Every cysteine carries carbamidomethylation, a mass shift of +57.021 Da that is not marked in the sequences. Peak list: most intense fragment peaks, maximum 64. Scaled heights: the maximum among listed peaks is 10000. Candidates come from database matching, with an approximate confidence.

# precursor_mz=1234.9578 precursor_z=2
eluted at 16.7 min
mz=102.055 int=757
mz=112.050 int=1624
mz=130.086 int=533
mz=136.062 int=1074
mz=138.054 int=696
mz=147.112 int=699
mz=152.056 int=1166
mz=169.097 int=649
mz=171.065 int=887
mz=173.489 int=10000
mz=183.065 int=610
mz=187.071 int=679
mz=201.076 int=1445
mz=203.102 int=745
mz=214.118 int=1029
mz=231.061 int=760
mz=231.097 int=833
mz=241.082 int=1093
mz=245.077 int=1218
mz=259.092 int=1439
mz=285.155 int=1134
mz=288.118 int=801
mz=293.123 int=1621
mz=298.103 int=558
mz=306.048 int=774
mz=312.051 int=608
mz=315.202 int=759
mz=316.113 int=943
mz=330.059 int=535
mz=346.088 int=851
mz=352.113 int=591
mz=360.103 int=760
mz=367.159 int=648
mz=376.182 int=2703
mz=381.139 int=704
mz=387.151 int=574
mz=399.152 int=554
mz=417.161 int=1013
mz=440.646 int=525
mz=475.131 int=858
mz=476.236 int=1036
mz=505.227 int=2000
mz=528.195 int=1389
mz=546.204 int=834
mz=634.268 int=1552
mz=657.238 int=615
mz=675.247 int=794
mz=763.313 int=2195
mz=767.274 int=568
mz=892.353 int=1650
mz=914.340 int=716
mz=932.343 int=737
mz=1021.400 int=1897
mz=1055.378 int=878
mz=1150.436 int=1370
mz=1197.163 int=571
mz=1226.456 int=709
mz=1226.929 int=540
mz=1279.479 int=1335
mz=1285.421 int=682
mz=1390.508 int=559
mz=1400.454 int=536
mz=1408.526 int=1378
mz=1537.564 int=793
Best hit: TEGEEEQEEEEEEEEEEGGDK, probability 0.99
Chemical formula: C95H141N23O54; Calculated monoisotopic mass: 2467.8994 Da; Cleavages seen: 16 of 20; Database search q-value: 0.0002; From protein: Protein canopy homolog 4 (CNPY4, Q8N129); Position in protein: 213-233; Observed mass: 2467.901 Da; Residues whose order the peaks leave open: T1-E2, Q7-E8, G18-D20
Annotated peaks:
mz,ion
102.055,imm. E
130.086,y1-NH3
147.112,y1
187.071,internal EG
203.102,a2
231.097,b2
241.082,internal EE-H2O
259.092,internal EE
288.118,b3
298.103,internal EGE-H2O
316.113,internal EGE
376.182,y4
387.151,internal EEQ
399.152,b4-H2O
417.161,b4
505.227,y5
528.195,b5-H2O
546.204,b5
634.268,y6
657.238,b6-H2O
675.247,b6
763.313,y7
892.353,y8
914.340,b8-H2O
932.343,b8
1021.400,y9
1150.436,y10
1279.479,y11
1390.508,y12-H2O
1408.526,y12
1537.564,y13

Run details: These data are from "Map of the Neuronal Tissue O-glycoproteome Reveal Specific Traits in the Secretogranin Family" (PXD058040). Sample from Homo sapiens. Serum-free conditioned medium was reduced, alkylated and trypsin-digested. GAG-glycopeptides were enriched by SAX, desalted, and depolymerised with chondroitinase ABC and/or heparinase II/III. Samples were run by nanoLC C18 on an Orbitrap Fusion in positive mode with stepped-energy HCD (20–40%). Conditions of this sample: strain: SH-SY5Y; material: conditioned culture medium (secretome); genotype: wild type; medium: serum-free RPMI. The enzyme used for digestion was trypsin. The instrument in this experiment was Orbitrap Fusion; ions were fragmented by HCD.